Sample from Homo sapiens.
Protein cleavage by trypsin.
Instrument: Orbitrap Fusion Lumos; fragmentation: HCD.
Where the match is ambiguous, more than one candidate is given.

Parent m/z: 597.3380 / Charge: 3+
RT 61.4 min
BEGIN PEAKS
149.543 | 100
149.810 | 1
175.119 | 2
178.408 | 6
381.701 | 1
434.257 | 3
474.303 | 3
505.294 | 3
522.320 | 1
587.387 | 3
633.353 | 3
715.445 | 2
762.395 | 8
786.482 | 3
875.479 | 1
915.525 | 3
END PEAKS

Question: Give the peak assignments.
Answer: 175.119: y(1) | 474.303: y(4) | 587.387: y(5) | 715.445: y(6) | 786.482: y(7) | 915.525: y(8) | 434.257: b(1) | 505.294: b(2) | 633.353: b(3) | 762.395: b(4) | 875.479: b(5)

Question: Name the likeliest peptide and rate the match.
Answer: [TMTpro]-EAQELEAQLSLVR
Match confidence: 99%

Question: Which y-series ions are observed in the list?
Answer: y1, y4, y5, y6, y7 and y8.

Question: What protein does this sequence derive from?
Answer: Pleckstrin homology domain-containing family M member 2 (PLEKHM2, Q8IWE5), residues 523 to 535.

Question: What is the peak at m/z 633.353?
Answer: Assignment for m/z 633.353: b(3), i.e. the first 3 residues (EAQ), charge 1+.

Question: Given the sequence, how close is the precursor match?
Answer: Compared with the calculated m/z (597.3375), the error amounts to +0.9 ppm.